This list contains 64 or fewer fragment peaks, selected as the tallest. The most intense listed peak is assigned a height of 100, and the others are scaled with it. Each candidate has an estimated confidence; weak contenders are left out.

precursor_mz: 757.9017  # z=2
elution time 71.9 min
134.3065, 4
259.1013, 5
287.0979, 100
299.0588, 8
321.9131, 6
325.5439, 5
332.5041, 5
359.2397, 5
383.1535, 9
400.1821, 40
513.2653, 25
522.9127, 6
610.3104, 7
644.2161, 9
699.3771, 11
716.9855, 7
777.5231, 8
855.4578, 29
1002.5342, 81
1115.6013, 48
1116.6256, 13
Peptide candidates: {"[Carbamidomethyl]-NDIIFVGPGADAIR": 0.20, "ND[Carbamidomethyl]IIFVGPGADAIR": 0.20}
The peaks do not settle the modification site.
Measured neutral mass: 1513.789 Da
What each peak is for the first candidate: 287.0979 b2, 1002.5342 y10, 400.1821 b3, 513.2653 b4, 699.3771 y7, 383.1535 b3-17, 259.1013 a2, 359.2397 y3

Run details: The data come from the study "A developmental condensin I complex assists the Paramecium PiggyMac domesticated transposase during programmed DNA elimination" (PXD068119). Organism: Paramecium tetraurelia. The digest was prepared with trypsin. Which instrument? timsTOF Pro 2.